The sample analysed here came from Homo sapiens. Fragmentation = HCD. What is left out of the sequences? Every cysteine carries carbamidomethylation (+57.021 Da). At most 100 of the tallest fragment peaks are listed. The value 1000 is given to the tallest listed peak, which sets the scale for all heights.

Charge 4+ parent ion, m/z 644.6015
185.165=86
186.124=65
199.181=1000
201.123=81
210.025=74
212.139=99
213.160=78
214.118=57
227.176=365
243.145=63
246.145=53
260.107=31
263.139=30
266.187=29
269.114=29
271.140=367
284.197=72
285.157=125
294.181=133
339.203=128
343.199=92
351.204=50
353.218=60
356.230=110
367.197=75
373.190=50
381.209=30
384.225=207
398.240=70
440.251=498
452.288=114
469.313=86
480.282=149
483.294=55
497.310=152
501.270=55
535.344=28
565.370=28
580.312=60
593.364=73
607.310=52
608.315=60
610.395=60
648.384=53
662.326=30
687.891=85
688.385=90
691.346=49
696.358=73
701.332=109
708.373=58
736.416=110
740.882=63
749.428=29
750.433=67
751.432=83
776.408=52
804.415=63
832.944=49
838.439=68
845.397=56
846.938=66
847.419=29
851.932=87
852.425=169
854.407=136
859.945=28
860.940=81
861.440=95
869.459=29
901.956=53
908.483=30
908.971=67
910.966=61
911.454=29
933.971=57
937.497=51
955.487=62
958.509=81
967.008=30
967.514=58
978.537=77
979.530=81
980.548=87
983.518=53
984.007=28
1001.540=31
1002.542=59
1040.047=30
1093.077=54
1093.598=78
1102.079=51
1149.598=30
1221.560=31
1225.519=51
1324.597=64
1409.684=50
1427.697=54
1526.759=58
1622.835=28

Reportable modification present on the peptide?
None to report.

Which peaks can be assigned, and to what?
  246.15 y2
  343.20 y3
  440.25 y4
  1149.60 y10
  804.42 y14(2+)
  933.97 y16(2+)
  1040.05 y18(2+)
  227.18 b2
  284.20 b3
  398.24 b4
  497.31 b5
  610.40 b6
  266.19 b3-H2O
  381.21 b4-NH3
  480.28 b5-NH3
  593.36 b6-NH3
  199.18 a2
  469.31 a5
  271.14 int GNV
  285.16 int LGN
  294.18 int PPV
  373.19 int LVC
  384.23 int LGNV

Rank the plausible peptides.
LLGNVLVCVLAHHFGKEFTPPVQ - 0.99

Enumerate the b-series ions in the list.
b2, b3, b4, b5 and b6.